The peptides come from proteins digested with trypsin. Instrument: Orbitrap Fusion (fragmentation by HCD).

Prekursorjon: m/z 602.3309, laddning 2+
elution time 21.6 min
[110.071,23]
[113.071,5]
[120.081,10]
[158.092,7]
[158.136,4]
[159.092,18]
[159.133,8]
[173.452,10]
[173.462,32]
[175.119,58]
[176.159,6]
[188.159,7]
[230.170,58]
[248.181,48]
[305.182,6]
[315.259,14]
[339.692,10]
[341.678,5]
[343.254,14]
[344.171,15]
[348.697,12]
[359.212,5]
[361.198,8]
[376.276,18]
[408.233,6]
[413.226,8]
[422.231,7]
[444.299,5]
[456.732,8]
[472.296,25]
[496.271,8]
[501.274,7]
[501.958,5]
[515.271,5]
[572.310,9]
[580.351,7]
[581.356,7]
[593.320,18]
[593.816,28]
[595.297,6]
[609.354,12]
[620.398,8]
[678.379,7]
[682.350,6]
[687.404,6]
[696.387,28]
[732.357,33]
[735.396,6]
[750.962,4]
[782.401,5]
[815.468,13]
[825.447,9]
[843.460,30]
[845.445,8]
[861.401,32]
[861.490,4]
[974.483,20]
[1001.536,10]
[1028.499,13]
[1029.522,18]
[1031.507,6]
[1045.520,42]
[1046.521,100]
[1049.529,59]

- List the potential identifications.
  [TMT6plex]-IEHSFWR
Estimated confidence: 0.99
Other candidates: n/a

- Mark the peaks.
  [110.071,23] imm(H)
[113.071,5] unassigned
[120.081,10] imm(F)
[158.092,7] y1-NH3
[158.136,4] unassigned
[159.092,18] imm(W)
[159.133,8] unassigned
[173.452,10] unassigned
[173.462,32] unassigned
[175.119,58] y1
[176.159,6] unassigned
[188.159,7] unassigned
[230.170,58] intact tag
[248.181,48] unassigned
[305.182,6] unassigned
[315.259,14] a1
[339.692,10] b4-H2O²⁺
[341.678,5] unassigned
[343.254,14] b1
[344.171,15] y2-NH3
[348.697,12] b4²⁺
[359.212,5] unassigned
[361.198,8] y2
[376.276,18] unassigned
[408.233,6] unassigned
[413.226,8] b5-H2O²⁺
[422.231,7] b5²⁺
[444.299,5] a2
[456.732,8] unassigned
[472.296,25] b2
[496.271,8] unassigned
[501.274,7] unassigned
[501.958,5] unassigned
[515.271,5] b6²⁺
[572.310,9] unassigned
[580.351,7] unassigned
[581.356,7] a3
[593.320,18] precursor-H2O²⁺
[593.816,28] precursor-NH3²⁺
[595.297,6] y4
[609.354,12] b3
[620.398,8] unassigned
[678.379,7] b4-H2O
[682.350,6] unassigned
[687.404,6] unassigned
[696.387,28] b4
[732.357,33] y5
[735.396,6] unassigned
[750.962,4] unassigned
[782.401,5] unassigned
[815.468,13] unassigned
[825.447,9] b5-H2O
[843.460,30] b5
[845.445,8] unassigned
[861.401,32] y6
[861.490,4] unassigned
[974.483,20] unassigned
[1001.536,10] unassigned
[1028.499,13] unassigned
[1029.522,18] unassigned
[1031.507,6] unassigned
[1045.520,42] unassigned
[1046.521,100] unassigned
[1049.529,59] unassigned

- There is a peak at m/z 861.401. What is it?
  For m/z 861.401, the assignment is y6: the last 6 residues (EHSFWR), charge 1+.

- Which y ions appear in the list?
  y1, y2, y4, y5 and y6.

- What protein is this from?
  DNA damage-binding protein 1 (DDB1, Q16531), residues 1068 to 1074.

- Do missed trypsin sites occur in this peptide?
  No site was missed.